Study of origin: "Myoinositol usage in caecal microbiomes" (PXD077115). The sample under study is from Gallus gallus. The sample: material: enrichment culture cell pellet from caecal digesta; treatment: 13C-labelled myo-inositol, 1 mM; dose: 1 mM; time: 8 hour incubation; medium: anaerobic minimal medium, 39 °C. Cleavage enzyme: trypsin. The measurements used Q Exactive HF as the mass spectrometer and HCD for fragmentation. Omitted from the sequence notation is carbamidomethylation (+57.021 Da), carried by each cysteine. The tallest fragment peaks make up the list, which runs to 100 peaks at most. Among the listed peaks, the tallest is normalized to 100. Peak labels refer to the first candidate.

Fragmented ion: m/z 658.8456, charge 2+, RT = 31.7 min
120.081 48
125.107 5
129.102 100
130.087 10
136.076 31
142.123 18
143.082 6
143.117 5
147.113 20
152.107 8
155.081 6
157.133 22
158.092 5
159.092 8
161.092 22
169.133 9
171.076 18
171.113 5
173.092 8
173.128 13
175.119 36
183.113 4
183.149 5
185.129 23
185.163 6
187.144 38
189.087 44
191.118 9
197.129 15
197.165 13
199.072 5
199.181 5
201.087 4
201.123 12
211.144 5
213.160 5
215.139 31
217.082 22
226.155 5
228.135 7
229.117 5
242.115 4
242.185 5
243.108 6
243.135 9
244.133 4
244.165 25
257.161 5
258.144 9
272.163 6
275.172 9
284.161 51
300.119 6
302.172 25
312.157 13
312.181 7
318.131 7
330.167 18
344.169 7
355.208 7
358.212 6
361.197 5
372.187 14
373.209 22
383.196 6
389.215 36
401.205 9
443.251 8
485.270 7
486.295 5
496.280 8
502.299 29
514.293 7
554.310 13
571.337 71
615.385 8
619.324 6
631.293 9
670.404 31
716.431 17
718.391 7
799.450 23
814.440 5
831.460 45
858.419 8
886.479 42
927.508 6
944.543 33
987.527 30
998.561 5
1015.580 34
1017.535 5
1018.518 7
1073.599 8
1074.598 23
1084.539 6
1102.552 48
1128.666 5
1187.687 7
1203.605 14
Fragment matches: 175.119 = y1, 361.197 = y2, 571.337 = y4, 670.404 = y5, 799.450 = y6, 886.479 = y7, 987.527 = y8, 1102.552 = y9, 1203.605 = y10, 215.139 = b2, 330.167 = b3, 158.092 = y1-NH3, 344.169 = y2-NH3, 554.310 = y4-NH3, 1084.539 = y9-H2O, 197.129 = b2-H2O, 312.157 = b3-H2O, 187.144 = a2, 302.172 = a3, 300.119 = int(TDT-H2O), 318.131 = int(TDT), 159.092 = immonium W
Candidates:
#1 LTDTSEVPLWR: 0.99
Share of listed intensity explained: 31%; Protein: Sodium/glucose cotransporter 1 (SLC5A1, A0A8V1A144); Residues: 654-664; Taxon: Gallus gallus; Measured neutral mass: 1315.677 Da; Stretches of unproven order: P8-L9
Probable second peptide in the scan: TSIAIDTIINQK/2 at m/z 658.87, with 147.113 = y1, 189.087 = b2, 275.172 = y2, 373.209 = b4, 389.215 = y3, 486.295 = b5, 502.299 = y4, 615.385 = y5, 716.431 = y6, 831.460 = y7, 944.543 = y8, 1015.580 = y9, 1128.666 = y10